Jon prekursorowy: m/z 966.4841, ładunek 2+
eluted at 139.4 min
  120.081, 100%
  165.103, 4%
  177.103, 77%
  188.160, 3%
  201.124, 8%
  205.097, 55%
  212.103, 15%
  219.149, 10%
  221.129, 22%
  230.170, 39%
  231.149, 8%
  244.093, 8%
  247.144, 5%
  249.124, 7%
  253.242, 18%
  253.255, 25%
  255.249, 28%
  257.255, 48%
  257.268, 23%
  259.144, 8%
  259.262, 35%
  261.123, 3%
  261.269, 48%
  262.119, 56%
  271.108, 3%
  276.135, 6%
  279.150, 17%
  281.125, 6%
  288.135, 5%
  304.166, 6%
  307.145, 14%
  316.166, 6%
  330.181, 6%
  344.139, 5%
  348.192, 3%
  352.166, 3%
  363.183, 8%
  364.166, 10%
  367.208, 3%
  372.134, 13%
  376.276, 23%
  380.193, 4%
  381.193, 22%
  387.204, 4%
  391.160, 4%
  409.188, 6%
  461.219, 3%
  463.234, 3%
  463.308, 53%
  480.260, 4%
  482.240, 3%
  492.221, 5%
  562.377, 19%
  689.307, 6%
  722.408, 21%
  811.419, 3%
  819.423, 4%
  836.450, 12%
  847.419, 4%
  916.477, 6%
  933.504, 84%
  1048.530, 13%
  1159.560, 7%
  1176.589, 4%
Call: GFGFVTFQDPNC(+57.02)VSK(+229.16)
Certainty: secure, 99%
Modifications: carbamidomethylation on C12 and a TMT 6/10/11-plex tag on K15
Calculated monoisotopic mass: 1930.9450 Da
Precursor mass error: +4.5 ppm
Backbone bonds with an ion: 11 of 14
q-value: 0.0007
Source protein: RRM domain-containing protein (MGAL_10B057599, A0A8B6C968)
Location: 58-72
Taxon: Mytilus galloprovincialis
Measured neutral mass: 1930.954 Da
Order taken from the database: G1-F2, V5-F7
Marked peaks:
  120.081, 100% Imm-F
  165.103, 4% ?
  177.103, 77% a2
  188.160, 3% ?
  201.124, 8% VT internal
  205.097, 55% b2
  212.103, 15% PN internal
  219.149, 10% FV-28 internal
  221.129, 22% TF-28 internal
  230.170, 39% cleaved tag
  231.149, 8% ?
  244.093, 8% QD internal
  247.144, 5% FV internal
  249.124, 7% TF internal
  253.242, 18% ?
  253.255, 25% ?
  255.249, 28% ?
  257.255, 48% ?
  257.268, 23% ?
  259.144, 8% ?
  259.262, 35% ?
  261.123, 3% ?
  261.269, 48% ?
  262.119, 56% b3
  271.108, 3% ?
  276.135, 6% FQ internal
  279.150, 17% ?
  281.125, 6% ?
  288.135, 5% ?
  304.166, 6% GFV internal
  307.145, 14% ?
  316.166, 6% ?
  330.181, 6% FVT-18 internal
  344.139, 5% ?
  348.192, 3% FVT internal
  352.166, 3% FGF internal
  363.183, 8% ?
  364.166, 10% ?
  367.208, 3% ?
  372.134, 13% PNC(+57.02) internal
  376.276, 23% y1
  380.193, 4% ?
  381.193, 22% a4
  387.204, 4% ?
  391.160, 4% FQD internal
  409.188, 6% b4
  461.219, 3% ?
  463.234, 3% ?
  463.308, 53% y2
  480.260, 4% ?
  482.240, 3% ?
  492.221, 5% ?
  562.377, 19% y3
  689.307, 6% ?
  722.408, 21% y4
  811.419, 3% ?
  819.423, 4% y5-17
  836.450, 12% y5
  847.419, 4% ?
  916.477, 6% y6-17
  933.504, 84% y6
  1048.530, 13% y7
  1159.560, 7% y8-17
  1176.589, 4% y8

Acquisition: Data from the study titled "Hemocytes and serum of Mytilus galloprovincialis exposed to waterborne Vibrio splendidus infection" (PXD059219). In terms of species, the sample is from Mytilus galloprovincialis. Sample conditions: run type: fraction series; material: hemocytes; tmt mix: 5 control and 5 Vibrio splendidus infected pools; fraction: high pH fraction 6. Protease for the digest: trypsin. Which instrument? LTQ Orbitrap Elite.